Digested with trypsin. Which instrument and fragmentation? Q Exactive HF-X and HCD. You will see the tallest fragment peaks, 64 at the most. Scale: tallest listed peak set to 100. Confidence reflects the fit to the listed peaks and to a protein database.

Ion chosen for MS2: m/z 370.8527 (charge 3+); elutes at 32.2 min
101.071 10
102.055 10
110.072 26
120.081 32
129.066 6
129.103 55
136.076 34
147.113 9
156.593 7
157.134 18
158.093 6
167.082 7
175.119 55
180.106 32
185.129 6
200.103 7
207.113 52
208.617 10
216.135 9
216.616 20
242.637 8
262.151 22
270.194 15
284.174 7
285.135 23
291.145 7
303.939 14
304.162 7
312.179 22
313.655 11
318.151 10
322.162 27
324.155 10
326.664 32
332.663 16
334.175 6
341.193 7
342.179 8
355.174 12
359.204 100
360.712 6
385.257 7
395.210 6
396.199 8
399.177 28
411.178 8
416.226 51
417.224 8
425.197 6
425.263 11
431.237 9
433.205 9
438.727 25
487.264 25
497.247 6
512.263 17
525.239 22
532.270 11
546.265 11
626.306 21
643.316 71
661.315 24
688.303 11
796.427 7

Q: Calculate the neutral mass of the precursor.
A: 1109.536 Da, where the mass equals 3 times (m/z − 1.00728).

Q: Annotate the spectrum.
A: 102.055 Imm-E; 120.081 Imm-F; 158.093 y1-NH3; 175.119 y1; 207.113 a2; 216.616 b4-H2O++; 304.162 y2; 395.210 y6++; 433.205 y3; 438.727 y7++; 512.263 y8++; 532.270 y4; 661.315 y5

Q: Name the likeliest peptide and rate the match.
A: SFSKEVEER - 99%
Likely co-fragmented peptide: FHNLNAGPSR, charge 3, m/z 371.52; its peaks: 262.151 y2; 285.135 b2; 359.204 y3; 399.177 b3; 416.226 y4; 487.264 y5; 626.306 b5